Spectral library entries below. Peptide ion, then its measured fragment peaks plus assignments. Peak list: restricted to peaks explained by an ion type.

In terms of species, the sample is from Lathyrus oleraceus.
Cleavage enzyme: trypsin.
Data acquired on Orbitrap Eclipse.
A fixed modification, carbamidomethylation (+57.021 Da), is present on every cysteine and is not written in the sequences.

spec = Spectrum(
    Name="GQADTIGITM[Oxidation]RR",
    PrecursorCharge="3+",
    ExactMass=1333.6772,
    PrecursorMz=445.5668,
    peaks=[(158.093, 4, "a2"), (169.061, 27, "b2-NH3"), (175.119, 17, "y1"), (186.087, 21, "b2"), (240.098, 3, "b3-NH3"), (257.124, 4, "b3"), (270.108, 4, "ADT-H2O internal"), (288.119, 10, "ADT internal"), (343.209, 12, "y6-CH4SO 2+"), (375.210, 17, "y6 2+"), (399.751, 12, "y7-CH4SO 2+"), (431.750, 12, "y7 2+"), (450.275, 53, "y8-CH4SO 2+"), (473.269, 3, "y8-H2O 2+"), (482.274, 36, "y8 2+"), (507.788, 34, "y9-CH4SO 2+"), (530.780, 3, "y9-H2O 2+"), (539.788, 26, "y9 2+"), (543.307, 100, "y10-CH4SO 2+"), (562.276, 6, "y4-NH3"), (566.298, 5, "y10-H2O 2+"), (575.306, 58, "y10 2+"), (630.821, 17, "y11-NH3 2+"), (685.408, 9, "y6-CH4SO"), (732.381, 14, "y6-NH3"), (749.404, 2, "y6")]
)
Assignment confidence: high, 99%